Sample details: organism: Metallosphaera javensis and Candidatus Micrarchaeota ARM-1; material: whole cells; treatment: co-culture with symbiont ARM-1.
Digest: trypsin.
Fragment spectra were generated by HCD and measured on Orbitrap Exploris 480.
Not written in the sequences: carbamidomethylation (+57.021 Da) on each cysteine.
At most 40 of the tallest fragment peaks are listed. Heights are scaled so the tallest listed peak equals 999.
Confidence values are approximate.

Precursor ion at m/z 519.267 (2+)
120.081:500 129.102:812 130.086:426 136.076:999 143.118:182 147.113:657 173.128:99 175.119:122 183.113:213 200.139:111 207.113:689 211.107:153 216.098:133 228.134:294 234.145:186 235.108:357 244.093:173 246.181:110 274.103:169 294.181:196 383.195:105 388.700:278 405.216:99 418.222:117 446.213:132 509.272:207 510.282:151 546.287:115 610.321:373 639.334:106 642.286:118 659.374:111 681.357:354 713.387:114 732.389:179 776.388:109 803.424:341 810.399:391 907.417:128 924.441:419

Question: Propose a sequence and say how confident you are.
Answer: INEATSQFK [99%]

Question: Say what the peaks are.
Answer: F immonium (120.081) | y1-H2O (129.102) | y1-NH3 (130.086) | y1 (147.113) | a2 (200.139) | b2-NH3 (211.107) | int SQ (216.098) | b2 (228.134) | int NE (244.093) | y2 (294.181) | y3-NH3 (405.216) | y4 (509.272) | y5 (610.321) | y6 (681.357) | y7 (810.399) | y8-NH3 (907.417) | y8 (924.441)

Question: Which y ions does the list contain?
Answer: y1, y2, y4, y5, y6, y7 and y8.

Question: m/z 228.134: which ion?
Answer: Peak at m/z 228.134, assigned b2: the first 2 residues (IN), charge 1+.